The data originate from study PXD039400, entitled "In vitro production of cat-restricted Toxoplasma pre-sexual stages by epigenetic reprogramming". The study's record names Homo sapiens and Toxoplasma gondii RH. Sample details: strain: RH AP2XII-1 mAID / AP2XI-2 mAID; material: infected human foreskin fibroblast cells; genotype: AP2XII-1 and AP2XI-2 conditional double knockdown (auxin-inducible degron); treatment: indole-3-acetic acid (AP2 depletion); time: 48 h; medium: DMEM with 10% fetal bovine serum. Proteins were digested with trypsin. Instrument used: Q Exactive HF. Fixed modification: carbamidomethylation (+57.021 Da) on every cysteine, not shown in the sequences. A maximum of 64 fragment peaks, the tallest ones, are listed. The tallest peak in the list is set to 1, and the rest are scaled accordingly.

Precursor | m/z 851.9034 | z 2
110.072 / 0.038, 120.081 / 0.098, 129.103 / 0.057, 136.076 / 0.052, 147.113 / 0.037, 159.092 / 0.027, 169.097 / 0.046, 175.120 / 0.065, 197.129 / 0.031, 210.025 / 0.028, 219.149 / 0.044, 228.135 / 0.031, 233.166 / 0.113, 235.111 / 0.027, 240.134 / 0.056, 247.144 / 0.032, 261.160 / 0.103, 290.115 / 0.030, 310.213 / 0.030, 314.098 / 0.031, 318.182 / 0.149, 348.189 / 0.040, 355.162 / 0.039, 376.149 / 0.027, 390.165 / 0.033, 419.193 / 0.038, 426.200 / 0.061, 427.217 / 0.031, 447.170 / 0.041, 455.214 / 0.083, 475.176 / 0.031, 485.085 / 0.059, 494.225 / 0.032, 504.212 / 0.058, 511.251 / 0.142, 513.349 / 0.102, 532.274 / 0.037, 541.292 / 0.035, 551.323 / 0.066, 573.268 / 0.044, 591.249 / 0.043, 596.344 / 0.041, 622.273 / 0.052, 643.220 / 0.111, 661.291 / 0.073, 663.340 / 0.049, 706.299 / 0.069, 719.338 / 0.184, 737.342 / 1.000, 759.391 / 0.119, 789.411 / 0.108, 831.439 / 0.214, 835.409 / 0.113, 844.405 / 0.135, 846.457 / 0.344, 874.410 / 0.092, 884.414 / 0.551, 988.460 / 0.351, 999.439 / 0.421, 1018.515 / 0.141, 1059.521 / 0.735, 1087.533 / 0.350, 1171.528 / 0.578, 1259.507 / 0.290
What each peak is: 147.113 is y1, 348.189 is y3, 511.251 is y4, 737.342 is y6, 884.414 is y7, 999.439 is y8, 1171.528 is y10, 261.160 is b2, 318.182 is b3, 532.274 is b5, 129.103 is y1-H2O, 494.225 is y4-NH3, 622.273 is y5-H2O, 719.338 is y6-H2O, 233.166 is a2, 390.165 is internal PEY, 419.193 is internal FGVD, 504.212 is internal PEYN, 120.081 is Imm-F, 136.076 is Imm-Y
Top candidate: IFGVDTADFPEYNSK (almost certain)
Elemental formula: C78H111N17O26 | Theoretical neutral mass: 1701.7886 Da | Error: +2.1 ppm | Bonds covered: 9 of 14